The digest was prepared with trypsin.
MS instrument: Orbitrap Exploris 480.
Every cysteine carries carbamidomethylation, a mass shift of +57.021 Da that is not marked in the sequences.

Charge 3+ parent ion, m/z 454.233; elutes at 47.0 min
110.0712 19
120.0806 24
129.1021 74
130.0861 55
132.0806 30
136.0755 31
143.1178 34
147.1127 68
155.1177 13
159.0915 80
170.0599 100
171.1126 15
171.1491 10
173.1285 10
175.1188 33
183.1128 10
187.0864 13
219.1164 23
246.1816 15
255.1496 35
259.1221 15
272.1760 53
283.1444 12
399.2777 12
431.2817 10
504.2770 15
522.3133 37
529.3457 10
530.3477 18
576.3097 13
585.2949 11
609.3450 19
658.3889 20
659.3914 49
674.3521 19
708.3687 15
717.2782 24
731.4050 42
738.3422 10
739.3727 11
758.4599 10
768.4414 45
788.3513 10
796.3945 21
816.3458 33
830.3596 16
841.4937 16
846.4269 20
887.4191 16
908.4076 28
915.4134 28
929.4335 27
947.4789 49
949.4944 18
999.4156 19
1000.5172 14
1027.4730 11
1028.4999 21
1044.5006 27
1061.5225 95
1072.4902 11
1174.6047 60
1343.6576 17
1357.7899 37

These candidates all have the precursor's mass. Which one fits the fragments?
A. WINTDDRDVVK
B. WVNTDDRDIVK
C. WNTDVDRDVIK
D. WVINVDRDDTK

A

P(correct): 99%
Explained peaks: 129.1021 [y1-H2O] | 130.0861 [y1-NH3] | 147.1127 [y1] | 159.0915 [W immonium] | 173.1285 [y3²⁺] | 246.1816 [y2] | 272.1760 [a2] | 731.4050 [y6] | 846.4269 [y7] | 947.4789 [y8] | 999.4156 [b8-NH3] | 1044.5006 [y9-NH3] | 1061.5225 [y9] | 1174.6047 [y10]